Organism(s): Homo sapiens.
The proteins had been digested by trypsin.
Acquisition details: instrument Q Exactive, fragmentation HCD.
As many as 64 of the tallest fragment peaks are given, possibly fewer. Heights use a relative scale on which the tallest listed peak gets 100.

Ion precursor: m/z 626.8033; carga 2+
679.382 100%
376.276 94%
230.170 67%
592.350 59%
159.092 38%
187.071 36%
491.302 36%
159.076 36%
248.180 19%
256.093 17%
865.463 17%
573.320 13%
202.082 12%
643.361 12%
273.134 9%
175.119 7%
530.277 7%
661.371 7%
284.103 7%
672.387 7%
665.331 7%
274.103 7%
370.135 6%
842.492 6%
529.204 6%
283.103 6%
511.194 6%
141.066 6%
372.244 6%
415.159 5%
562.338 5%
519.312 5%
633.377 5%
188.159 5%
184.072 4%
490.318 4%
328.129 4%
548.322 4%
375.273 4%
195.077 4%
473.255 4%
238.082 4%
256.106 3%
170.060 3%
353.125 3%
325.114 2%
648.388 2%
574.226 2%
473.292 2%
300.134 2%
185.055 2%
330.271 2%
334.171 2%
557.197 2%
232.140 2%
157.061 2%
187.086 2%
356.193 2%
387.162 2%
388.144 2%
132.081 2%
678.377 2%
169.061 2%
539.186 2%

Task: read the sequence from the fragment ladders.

The neutral mass of the precursor (m/z 626.8033, 2+) is 1251.592 Da.

For the y series, read from the C-terminus and start from water plus a proton (19.018):
y1 376.276: +357.258 = K(+229.16)
y2 491.302: +115.026 = D
y3 592.350: +101.048 = T
y4 679.382: +87.032 = S
y5 865.463: +186.081 = W
Mass difference, last y ion to MH+: 387.14 = unidentified residues

b series, read from the N-terminus, beginning at a proton (1.007):
b 187.071: +186.064 = maybe W, or A + D, or E + G; order not shown
b 274.103: +87.032 = S
b 388.144: +114.041 = N
b 574.226: +186.082 = W

Putting the steps together: [gap 186.064]SNWSTDK(+229.16). This is not a full sequence.

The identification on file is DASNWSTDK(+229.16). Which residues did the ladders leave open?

Gap 186.064 -> DA (186.064)
Its calculated mass is 1251.593 Da, and the precursor gives 1251.592.

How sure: very strong, 99%
Marked peaks: 376.276 -> y1 +K(+229.16); 491.302 -> y2 +D; 592.350 -> y3 +T; 679.382 -> y4 +S; 865.463 -> y5 +W; 187.071 -> b2 +DA; 274.103 -> b3 +S; 388.144 -> b4 +N; 574.226 -> b5 +W; 473.292 -> y2-H2O; 661.371 -> y4-H2O; 169.061 -> b2-H2O; 256.093 -> b3-H2O; 370.135 -> b4-H2O; 557.197 -> b5-NH3; 159.076 -> a2; 184.072 -> int. SN-H2O; 202.082 -> int. SN; 159.092 -> imm(W); 230.170 -> intact tag